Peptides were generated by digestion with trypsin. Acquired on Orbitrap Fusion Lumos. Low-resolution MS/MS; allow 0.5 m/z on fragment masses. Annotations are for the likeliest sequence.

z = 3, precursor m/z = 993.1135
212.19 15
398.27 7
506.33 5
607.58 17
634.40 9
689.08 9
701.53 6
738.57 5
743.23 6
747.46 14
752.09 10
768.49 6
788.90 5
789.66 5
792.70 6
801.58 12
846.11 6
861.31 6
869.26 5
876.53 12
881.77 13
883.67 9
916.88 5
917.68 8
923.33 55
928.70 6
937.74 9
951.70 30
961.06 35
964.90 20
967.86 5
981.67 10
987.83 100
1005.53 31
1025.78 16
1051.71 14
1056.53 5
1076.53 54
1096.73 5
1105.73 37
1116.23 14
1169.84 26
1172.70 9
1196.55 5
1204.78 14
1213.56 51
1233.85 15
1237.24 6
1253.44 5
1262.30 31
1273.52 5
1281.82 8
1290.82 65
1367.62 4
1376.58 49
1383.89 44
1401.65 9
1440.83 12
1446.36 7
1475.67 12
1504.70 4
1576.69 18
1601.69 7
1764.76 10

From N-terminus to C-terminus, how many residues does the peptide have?
Residue count: 27.

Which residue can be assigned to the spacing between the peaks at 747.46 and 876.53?
With a residue mass of 129.04, glutamate (E) matches the gap of 129.07.

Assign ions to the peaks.
y4 at 506.33, y5 at 634.40, y6 at 747.46, y7 at 876.53, y8 at 1005.53, y9 at 1076.53, y10 at 1213.56, y10(2+) at 607.58, y11 at 1376.58, y11(2+) at 689.08, y12 at 1475.67, y13 at 1576.69, y13(2+) at 788.90, y15(2+) at 881.77, y18(2+) at 1025.78, y19(2+) at 1105.73, y20(2+) at 1169.84, y21(2+) at 1204.78, y22(2+) at 1233.85, y23(2+) at 1262.30, y24(2+) at 1290.82, y25(2+) at 1383.89, y26(2+) at 1440.83, y26(3+) at 961.06, b2 at 212.19, b3 at 398.27, b8 at 768.49, b11 at 1056.53, b13 at 1273.52, b14 at 1401.65, b15(2+) at 752.09, b16 at 1601.69, b16(2+) at 801.58, b17 at 1764.76, b18(2+) at 951.70, b20(2+) at 1051.71, b21(2+) at 1116.23, b22(2+) at 1172.70, y19-H2O(2+) at 1096.73, y24-H2O(2+) at 1281.82

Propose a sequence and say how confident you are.
PNWGGGAKC[Carbamidomethyl]GAC[Carbamidomethyl]GKTVYHAEEIQC[Carbamidomethyl]NGR
ID confidence: firm